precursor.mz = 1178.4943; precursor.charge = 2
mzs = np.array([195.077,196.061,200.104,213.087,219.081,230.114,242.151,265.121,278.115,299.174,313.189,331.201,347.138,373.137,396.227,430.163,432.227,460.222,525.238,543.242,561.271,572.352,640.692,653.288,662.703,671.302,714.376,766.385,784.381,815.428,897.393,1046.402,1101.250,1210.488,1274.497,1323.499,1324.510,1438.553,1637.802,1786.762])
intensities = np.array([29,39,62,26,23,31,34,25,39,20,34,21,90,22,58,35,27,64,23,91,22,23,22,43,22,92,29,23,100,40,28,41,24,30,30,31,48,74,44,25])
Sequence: GAAM(+15.99)ITELDPSHGSC(+57.02)QYEYNP, probability 90%
Chemical formula: C99H146N26O37S2
Monoisotopic mass: 2354.9784 Da
Mass error: -1.8 ppm
Matched intensity: 34%
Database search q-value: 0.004
Peak annotations:
* 230.11 = y2
* 1438.55 = y12
* 200.10 = b3
* 347.14 = b4
* 460.22 = b5
* 561.27 = b6
* 213.09 = y2-NH3
* 1323.50 = y11-H2O
* 1324.51 = y11-NH3
* 396.23 = b5-CH4SO
* 432.23 = a5

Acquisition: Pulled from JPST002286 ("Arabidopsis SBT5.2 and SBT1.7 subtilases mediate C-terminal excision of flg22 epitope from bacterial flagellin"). Experimental condition: organism: Arabidopsis thaliana; strain: Columbia; material: submerged culture medium; genotype: wild type; medium: B5 liquid medium with 1% sucrose; extract: Lys-C/trypsin digest. The digestion used trypsin. The peptide ions were fragmented by HCD; the mass spectrometer was Q Exactive.